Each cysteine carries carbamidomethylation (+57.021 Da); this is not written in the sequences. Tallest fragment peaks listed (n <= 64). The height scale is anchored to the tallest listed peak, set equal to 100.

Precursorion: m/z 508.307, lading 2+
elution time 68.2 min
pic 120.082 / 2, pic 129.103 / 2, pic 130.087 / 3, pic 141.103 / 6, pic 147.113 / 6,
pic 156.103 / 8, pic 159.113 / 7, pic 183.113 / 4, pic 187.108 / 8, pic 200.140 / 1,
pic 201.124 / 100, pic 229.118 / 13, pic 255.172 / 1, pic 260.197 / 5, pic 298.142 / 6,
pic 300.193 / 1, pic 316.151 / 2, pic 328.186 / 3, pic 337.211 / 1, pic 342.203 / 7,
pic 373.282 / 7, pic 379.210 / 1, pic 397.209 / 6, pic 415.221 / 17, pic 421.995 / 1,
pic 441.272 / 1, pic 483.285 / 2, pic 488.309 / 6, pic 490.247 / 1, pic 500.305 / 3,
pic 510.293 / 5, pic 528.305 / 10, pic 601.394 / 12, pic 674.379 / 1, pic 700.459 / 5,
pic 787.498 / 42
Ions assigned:
* 129.103 = y(1)-H2O+
* 130.087 = y(1)-NH3+
* 147.113 = y(1)+
* 159.113 = int(SV-CO)
* 187.108 = int(SV)
* 201.124 = a(2)+
* 229.118 = b(2)+
* 260.197 = y(2)+
* 298.142 = b(3)-H2O+
* 300.193 = int(ISV)
* 316.151 = b(3)+
* 328.186 = int(VID)
* 342.203 = int(IDL)
* 373.282 = y(3)+
* 397.209 = b(4)-H2O+
* 415.221 = b(4)+
* 441.272 = int(VIDL)
* 488.309 = y(4)+
* 510.293 = b(5)-H2O+
* 528.305 = b(5)+
* 601.394 = y(5)+
* 700.459 = y(6)+
* 787.498 = y(7)+
Interpretation: DISVIDLIK (confidence 99%)
Modifications: none; Formula: C46H82N10O15; Bond coverage: 7 of 8; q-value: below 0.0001; Observed mass: 1014.599 Da

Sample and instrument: The sample was taken from Brucella abortus. Conditions of this sample: strain: 104-M; material: cells. Proteins were subjected to digestion with trypsin. For these measurements the instrument was Q Exactive.